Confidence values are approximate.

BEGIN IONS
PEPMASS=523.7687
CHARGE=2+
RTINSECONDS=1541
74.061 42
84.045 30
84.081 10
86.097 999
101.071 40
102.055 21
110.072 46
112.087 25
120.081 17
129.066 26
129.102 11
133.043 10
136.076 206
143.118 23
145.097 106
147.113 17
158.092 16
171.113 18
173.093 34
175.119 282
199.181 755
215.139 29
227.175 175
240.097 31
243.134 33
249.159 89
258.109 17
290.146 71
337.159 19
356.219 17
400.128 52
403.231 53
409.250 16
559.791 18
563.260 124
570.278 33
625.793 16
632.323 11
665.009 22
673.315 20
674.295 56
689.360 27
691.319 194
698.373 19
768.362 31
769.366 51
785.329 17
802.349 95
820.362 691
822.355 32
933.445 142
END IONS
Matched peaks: y1+ +R at 175.119, y2+ +D at 290.146, y3+ +L at 403.231, y4+ +C[+57.0215] at 563.260, y5+ +Q at 691.319, y6+ +E at 820.362, y7+ +I at 933.445, b2+ +II at 227.175, b3+ +E at 356.219, y1-NH3+ at 158.092, y5-H2O+ at 673.315, y5-NH3+ at 674.295, y5-H2O++ at 337.159, y6-H2O+ at 802.349, a2+ at 199.181, int(IE-CO) at 215.139, int(EQ-H2O) at 240.097, int(IE) at 243.134, int(EQ) at 258.109, E-H2O immonium at 84.045, L/I immonium at 86.097, Q immonium at 101.071, E immonium at 102.055, R-NH3 immonium at 112.087, C(cam) immonium at 133.043
Assignment: IIEQC[+57.0215]LDR
Chance of being right: 99%
Runners-up: none
Modifications: carbamidomethylation on C5
Elemental formula: C43H75N13O15S
Error: +0.2 ppm
Intensity explained: 80%
Backbone bonds with an ion: 7 of 7
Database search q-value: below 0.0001
Organism: Frankia alni
Order not shown by the fragments: none

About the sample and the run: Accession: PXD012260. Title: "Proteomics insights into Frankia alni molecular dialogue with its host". Sample origin: Frankia alni ACN14a. Sample conditions: strain: ACN14a. The proteins had been digested by trypsin. Source instrument: Q Exactive.